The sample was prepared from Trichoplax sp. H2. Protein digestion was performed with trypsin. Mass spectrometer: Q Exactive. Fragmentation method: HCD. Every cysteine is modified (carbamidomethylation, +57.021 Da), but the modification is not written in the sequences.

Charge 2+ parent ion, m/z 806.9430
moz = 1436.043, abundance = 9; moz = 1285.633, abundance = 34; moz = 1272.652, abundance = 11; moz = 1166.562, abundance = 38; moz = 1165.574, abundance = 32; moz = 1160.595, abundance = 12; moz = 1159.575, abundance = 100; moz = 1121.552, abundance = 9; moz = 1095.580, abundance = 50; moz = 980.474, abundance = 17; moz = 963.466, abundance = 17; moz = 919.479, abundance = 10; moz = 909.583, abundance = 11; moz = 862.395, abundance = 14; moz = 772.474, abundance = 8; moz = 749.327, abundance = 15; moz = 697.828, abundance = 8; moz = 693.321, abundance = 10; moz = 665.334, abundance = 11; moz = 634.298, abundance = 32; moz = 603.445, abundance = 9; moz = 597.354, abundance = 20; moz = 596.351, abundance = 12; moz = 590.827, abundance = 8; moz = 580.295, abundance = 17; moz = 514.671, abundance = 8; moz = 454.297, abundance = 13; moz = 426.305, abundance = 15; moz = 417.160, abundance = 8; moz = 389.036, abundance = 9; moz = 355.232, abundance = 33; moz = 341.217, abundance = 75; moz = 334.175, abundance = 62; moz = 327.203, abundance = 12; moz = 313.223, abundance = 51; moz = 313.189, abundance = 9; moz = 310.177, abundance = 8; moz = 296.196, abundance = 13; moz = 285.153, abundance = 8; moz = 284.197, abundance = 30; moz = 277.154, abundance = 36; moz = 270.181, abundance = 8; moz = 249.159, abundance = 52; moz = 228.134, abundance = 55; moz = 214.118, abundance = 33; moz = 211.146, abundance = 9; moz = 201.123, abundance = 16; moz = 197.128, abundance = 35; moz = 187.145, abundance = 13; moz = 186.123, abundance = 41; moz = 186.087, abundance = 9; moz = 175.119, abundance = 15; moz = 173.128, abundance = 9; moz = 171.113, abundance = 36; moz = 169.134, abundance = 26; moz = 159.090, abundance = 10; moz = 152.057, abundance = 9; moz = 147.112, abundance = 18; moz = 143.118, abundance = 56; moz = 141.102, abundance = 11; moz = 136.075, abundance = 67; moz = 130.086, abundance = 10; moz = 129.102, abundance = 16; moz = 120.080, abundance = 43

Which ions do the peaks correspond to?
1159.575 y10; 341.217 b4; 143.118 a2; 228.134 b3; 313.223 a4; 1095.580 y10-CH4SO; 171.113 b2; 634.298 y5; 284.197 int GIL; 580.295 y10 2+; 963.466 y8; 426.305 a5; 175.119 y1; 749.327 y6; 862.395 y7; 454.297 b5; 1272.652 y11; 270.181 int VGI

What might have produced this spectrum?
* AVGILPVTLDTPM[+15.9949]NR, 99%

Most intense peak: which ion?
That's y10 at m/z 1159.575, in other words the last 10 residues (PVTLDTPMNR), charge 1+.